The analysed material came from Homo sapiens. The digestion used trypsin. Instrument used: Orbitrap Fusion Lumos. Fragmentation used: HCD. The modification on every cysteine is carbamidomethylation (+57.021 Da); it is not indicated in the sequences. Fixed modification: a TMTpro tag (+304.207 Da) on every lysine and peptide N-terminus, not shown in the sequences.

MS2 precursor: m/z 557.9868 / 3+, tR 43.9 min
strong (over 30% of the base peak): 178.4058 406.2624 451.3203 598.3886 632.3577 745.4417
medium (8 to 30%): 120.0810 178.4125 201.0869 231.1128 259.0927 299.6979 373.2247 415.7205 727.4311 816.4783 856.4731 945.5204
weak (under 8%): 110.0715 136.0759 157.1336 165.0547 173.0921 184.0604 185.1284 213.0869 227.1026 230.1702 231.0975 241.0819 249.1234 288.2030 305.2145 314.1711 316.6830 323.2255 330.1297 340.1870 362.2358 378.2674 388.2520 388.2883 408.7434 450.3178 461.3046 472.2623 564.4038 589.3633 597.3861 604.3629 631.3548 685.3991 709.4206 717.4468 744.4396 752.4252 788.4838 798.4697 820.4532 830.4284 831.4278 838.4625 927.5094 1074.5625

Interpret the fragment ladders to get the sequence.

Converting the precursor at m/z 557.9868 (3+) to neutral mass gives 1670.939 Da.

With water plus a proton (19.018) as the starting point, the y ladder from the C-terminus reads:
y1 451.3203: +432.3025 = K(+304.21)
y2 598.3886: +147.0683 = F
y3 727.4311: +129.0425 = E
y4 856.4731: +129.0420 = E
y5 927.5094: +71.0363 = A
Remainder from the last y ion to MH+: 744.44 = a stretch that the mass alone does not identify

b ions read from the N-terminal end; the starting point is a proton (1.007):
b1 406.2624: +405.2551 = T with the terminal +304.21
b3 632.3577: +226.0953 = a gap (could be E + P, in either order)
b4 745.4417: +113.0840 = L/I
b5 816.4783: +71.0366 = A
b6 945.5204: +129.0421 = E
b7 1074.5625: +129.0421 = E
Between the last b ion and the whole peptide (MH+ - H2O): 579.37 = a gap (could be F + K(+304.21), in either order)

The steps fix T<gap 226.0953>LAEEFK, where a mass stands for residues that they leave open. L stands for leucine or isoleucine, which have the same mass.

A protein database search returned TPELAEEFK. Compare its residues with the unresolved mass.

226.0953 Da is PE, whose residues add up to 226.095.
Its calculated mass is 1670.938 Da, and the precursor gives 1670.939.

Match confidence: 99%
Fragment ions:
y1	451.3203
y2	598.3886
y2++	299.6979
y3	727.4311
y4	856.4731
y5	927.5094
b1	406.2624
b3	632.3577
b4	745.4417
b5	816.4783
b6	945.5204
b7	1074.5625
y3-H2O	709.4206
y4-H2O	838.4625
b5-H2O	798.4697
a1	378.2674
a3	604.3629
a4	717.4468
a5	788.4838
internal LA-CO	157.1336
internal AE-CO	173.0921
internal LA	185.1284
internal AE	201.0869
internal PE	227.1026
internal EE-CO	231.0975
internal EE-H2O	241.0819
internal EE	259.0927
internal ELA	314.1711
internal AEE	330.1297
internal PEL	340.1870
imm F	120.0810
intact tag	305.2145